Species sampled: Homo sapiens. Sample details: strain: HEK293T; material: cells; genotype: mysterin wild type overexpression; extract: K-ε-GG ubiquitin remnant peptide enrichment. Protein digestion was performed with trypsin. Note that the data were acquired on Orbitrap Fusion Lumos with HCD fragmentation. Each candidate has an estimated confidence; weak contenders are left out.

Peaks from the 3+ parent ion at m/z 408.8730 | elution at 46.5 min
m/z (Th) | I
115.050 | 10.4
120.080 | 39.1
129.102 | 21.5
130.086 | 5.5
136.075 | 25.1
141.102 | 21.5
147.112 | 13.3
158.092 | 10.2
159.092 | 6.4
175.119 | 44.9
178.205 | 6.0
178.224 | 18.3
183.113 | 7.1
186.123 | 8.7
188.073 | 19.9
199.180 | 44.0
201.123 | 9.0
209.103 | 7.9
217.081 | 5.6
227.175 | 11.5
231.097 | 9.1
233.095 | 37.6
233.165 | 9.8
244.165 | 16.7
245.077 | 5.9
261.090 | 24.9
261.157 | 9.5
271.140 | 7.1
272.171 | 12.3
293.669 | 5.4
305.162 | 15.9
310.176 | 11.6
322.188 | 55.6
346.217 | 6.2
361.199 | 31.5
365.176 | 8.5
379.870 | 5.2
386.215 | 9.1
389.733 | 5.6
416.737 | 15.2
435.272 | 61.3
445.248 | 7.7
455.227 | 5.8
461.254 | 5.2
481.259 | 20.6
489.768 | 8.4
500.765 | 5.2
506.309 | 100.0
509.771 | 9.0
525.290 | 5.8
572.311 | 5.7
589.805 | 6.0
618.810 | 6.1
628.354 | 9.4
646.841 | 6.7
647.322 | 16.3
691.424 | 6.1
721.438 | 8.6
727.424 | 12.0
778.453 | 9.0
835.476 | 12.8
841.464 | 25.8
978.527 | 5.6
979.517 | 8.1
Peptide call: MEESK(gg)ALFR
Posterior probability: 0.99
PTMs: a diglycine remnant of ubiquitin on K5 | Molecular formula: C52H85N15O17S | Monoisotopic mass: 1223.5969 Da | Precursor error: +0.3 ppm | Explained intensity: 41% | Bond coverage: 6 of 8 | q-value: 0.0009 | Precursor neutral mass: 1223.597 Da
Marked peaks: 120.080: Imm-F; 158.092: y1-NH3; 175.119: y1; 217.081: int ES; 233.095: a2; 261.090: b2; 305.162: y2-NH3; 322.188: y2; 435.272: y3; 506.309: y4; 835.476: y6